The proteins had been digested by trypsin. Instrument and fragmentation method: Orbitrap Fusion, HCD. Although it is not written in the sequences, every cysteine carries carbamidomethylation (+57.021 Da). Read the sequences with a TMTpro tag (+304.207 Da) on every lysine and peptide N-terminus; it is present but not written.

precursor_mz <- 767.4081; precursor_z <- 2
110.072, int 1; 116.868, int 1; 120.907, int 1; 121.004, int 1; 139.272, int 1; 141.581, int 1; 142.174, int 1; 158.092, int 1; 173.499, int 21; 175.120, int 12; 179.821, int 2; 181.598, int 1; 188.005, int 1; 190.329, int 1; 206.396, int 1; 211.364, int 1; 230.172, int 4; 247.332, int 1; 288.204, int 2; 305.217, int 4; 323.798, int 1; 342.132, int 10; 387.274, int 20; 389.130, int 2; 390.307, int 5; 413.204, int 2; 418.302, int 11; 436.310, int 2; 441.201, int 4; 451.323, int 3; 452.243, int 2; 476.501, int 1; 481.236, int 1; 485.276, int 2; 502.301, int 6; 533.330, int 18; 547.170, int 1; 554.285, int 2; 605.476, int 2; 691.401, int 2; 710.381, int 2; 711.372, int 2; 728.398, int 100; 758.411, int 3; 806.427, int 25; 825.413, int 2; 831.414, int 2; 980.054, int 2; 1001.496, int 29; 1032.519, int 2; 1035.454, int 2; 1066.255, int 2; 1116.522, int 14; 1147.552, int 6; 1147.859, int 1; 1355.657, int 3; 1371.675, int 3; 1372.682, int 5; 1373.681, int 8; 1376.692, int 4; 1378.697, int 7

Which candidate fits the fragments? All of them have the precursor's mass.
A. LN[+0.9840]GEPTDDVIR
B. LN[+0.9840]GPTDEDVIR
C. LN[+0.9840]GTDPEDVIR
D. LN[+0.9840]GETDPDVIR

(C)
Matched b and y ions stand at 10 for A, 10 for B, 13 for C and 10 for D.

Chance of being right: 99%
Matched peaks: 728.40 (y6) | 1001.50 (y9) | 806.43 (b5) | 387.27 (y3) | 533.33 (b2) | 1116.52 (y10) | 175.12 (y1) | 418.30 (b1) | 342.13 (internal DPE) | 1147.55 (b8) | 502.30 (y4) | 390.31 (a1) | 305.22 (whole tag) | 441.20 (internal PEDV) | 758.41 (prec-18^2) | 485.28 (y4-17) | 288.20 (y2) | 389.13 (internal N[+0.9840]GTD) | 825.41 (y7-18) | 710.38 (y6-18) | 554.29 (internal PEDVI) | 691.40 (b4) | 1032.52 (b7) | 711.37 (y6-17) | 158.09 (y1-17)